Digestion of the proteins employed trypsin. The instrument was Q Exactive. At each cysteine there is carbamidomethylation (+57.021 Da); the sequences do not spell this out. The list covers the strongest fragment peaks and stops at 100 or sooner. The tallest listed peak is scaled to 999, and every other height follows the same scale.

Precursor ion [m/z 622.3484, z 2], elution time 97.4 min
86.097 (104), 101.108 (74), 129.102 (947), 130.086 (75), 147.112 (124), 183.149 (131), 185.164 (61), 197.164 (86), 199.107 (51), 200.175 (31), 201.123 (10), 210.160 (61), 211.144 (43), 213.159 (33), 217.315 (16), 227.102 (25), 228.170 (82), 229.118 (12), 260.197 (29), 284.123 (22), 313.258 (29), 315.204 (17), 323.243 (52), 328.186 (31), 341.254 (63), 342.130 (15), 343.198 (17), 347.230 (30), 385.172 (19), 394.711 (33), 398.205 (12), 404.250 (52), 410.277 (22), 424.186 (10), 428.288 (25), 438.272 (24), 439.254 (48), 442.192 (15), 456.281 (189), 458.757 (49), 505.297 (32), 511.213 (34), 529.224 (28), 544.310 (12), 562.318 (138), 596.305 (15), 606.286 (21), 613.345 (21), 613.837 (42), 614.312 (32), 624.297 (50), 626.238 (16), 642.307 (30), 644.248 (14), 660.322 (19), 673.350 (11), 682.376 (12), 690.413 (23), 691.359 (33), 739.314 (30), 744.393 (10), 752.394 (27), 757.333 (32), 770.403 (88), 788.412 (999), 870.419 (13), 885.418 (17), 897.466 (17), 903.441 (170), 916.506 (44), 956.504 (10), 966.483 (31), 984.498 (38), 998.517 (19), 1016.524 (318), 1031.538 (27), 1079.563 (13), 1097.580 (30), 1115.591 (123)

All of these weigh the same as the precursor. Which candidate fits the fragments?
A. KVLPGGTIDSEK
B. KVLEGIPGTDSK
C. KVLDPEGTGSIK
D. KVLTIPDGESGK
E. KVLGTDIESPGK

C; KVLDPEGTGSIK.

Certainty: secure, 99%
Identified fragments:
147.112: y1
260.197: y2
347.230: y3
404.250: y4
505.297: y5
562.318: y6
691.359: y7
788.412: y8
394.711: y8++
903.441: y9
1016.524: y10
1115.591: y11
228.170: b2
341.254: b3
456.281: b4
682.376: b6
897.466: b9
984.498: b10
1097.580: b11
129.102: y1-H2O
130.086: y1-NH3
544.310: y6-H2O
673.350: y7-H2O
770.403: y8-H2O
998.517: y10-H2O
210.160: b2-H2O
211.144: b2-NH3
323.243: b3-H2O
438.272: b4-H2O
439.254: b4-NH3
966.483: b10-H2O
1079.563: b11-H2O
101.108: a1
200.175: a2
313.258: a3
428.288: a4
956.504: a10
613.345: prec-H2O++
613.837: prec-NH3++
185.164: int. VL-CO
199.107: int. PE-CO
201.123: int. SI
213.159: int. VL
227.102: int. PE
229.118: int. LD
284.123: int. PEG
328.186: int. VLD
342.130: int. DPE
385.172: int. PEGT
442.192: int. PEGTG
529.224: int. PEGTGS
86.097: imm(L/I)